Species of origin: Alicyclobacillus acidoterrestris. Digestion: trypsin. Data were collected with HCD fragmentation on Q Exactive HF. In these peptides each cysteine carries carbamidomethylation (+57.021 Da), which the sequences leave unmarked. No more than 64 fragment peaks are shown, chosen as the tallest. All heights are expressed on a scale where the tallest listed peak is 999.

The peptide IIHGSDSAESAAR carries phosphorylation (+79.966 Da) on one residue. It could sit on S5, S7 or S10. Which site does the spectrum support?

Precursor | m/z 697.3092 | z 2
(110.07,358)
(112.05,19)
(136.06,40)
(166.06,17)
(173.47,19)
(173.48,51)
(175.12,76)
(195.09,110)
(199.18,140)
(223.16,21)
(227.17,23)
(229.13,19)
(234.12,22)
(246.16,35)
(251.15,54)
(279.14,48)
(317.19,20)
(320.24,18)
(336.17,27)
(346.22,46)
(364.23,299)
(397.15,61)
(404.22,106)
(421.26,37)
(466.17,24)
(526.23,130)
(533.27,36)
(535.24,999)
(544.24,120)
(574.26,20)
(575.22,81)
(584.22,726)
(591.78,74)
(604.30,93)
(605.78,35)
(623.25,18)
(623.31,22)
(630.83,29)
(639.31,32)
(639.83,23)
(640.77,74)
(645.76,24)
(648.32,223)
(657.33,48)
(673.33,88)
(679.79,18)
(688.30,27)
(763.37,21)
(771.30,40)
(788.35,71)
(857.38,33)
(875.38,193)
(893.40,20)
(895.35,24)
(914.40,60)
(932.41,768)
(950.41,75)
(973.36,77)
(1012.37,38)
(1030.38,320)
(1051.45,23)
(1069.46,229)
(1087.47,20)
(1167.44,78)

Modified at S7: IIHGSDS[Phospho]AESAAR. A fit to b6 at 623.31 and y7 at 771.30 is obtained with S7 and not with S5. y4 at 404.22, y5 at 533.27 and y6 at 604.30 can be explained by S7 but not by S10.

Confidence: almost certain
Ions assigned: 535.24: y11-98^2; 932.41: y10-98; 584.22: y11^2; 110.07: H immonium; 1030.38: y10; 364.23: b3; 1069.46: y11-98; 648.32: precursor-98^2; 875.38: y9-98; 199.18: a2; 195.09: int(HG); 404.22: y4; 604.30: y6; 673.33: y7-98; 575.22: y11-18^2; 1167.44: y11; 973.36: y9; 175.12: y1; 591.78: y12-98^2; 640.77: y12^2; 788.35: y8-98; 397.15: int(HGSD); 251.15: int(IH); 346.22: b3-18; 771.30: y7; 1012.37: y10-18; 421.26: b4; 533.27: y5; 246.16: y2; 688.30: precursor-18^2; 227.17: b2; 623.31: b6; 223.16: int(IH-28); 763.37: b8-98; 317.19: y3; 229.13: y2-17